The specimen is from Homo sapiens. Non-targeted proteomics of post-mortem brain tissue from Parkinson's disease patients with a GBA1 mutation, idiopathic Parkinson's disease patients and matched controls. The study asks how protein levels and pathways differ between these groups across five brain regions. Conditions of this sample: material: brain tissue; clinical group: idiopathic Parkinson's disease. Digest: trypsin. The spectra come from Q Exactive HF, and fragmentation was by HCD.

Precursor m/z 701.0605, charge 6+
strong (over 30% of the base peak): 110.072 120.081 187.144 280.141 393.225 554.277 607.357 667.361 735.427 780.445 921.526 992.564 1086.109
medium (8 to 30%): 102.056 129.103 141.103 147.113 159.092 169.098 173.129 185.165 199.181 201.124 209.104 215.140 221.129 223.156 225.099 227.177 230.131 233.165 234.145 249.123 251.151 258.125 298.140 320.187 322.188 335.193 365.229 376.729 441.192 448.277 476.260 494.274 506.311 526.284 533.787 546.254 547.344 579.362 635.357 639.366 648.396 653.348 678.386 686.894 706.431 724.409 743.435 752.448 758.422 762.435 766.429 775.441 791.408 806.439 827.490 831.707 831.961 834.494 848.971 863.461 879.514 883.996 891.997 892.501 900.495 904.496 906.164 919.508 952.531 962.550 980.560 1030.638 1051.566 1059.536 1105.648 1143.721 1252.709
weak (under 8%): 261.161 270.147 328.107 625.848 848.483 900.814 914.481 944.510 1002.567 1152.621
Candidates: {"LLSHCLLVTLAAHLPAEFTPAVHASLDKFLASVSTVLTSK": "99%"}
Molecular formula: C193H314N48O54S; Theoretical neutral mass: 4200.3021 Da; Bonds covered: 25 of 39; Protein's organism: Homo sapiens; Measured neutral mass: 4200.319 Da
Ions assigned:
  120.081 imm F
  780.445 b7
  667.361 b6
  992.564 y10
  735.427 y7
  921.526 y9
  110.072 imm H
  554.277 b5
  1086.109 y21^2
  187.144 int. TL-28
  280.141 int. AAH
  393.225 int. LAAH
  169.098 int. PA
  834.494 y8
  879.514 b8
  448.277 y4
  892.501 b17^2 isotope
  724.409 y21^3
  199.181 a2
  335.193 y3
  952.531 y18^2
  1105.648 y11
  129.103 y1-18
  906.164 y26^3
  298.140 int. PAE
  891.997 b17^2
  743.435 b14^2
  686.894 b13^2
  234.145 y2
  648.396 y6
  251.151 int. HL
  962.550 b9-18
  147.113 y1
  322.188 int. AHL
  904.496 y9-17
  547.344 y5
  215.140 int. TL
  221.129 int. FT-28
  209.104 int. AH
  883.996 y17^2
  639.366 a6
  526.284 a5
  201.124 int. LS
  752.448 a7
  980.560 b9
  233.165 int. FL-28
  1252.709 y12
  476.260 int. PAVHA
  227.177 b2
  762.435 b7-18
  173.129 int. LS-28
  635.357 y18^3
  141.103 int. PA-28
  249.123 int. FT
  441.192 int. LSHC
  225.099 int. SH
  546.254 int. PAEFT
  223.156 int. HL-28
  102.056 imm E
  270.147 int. TPA
  261.161 int. FL
  328.107 int. SHC
  848.483 y16^2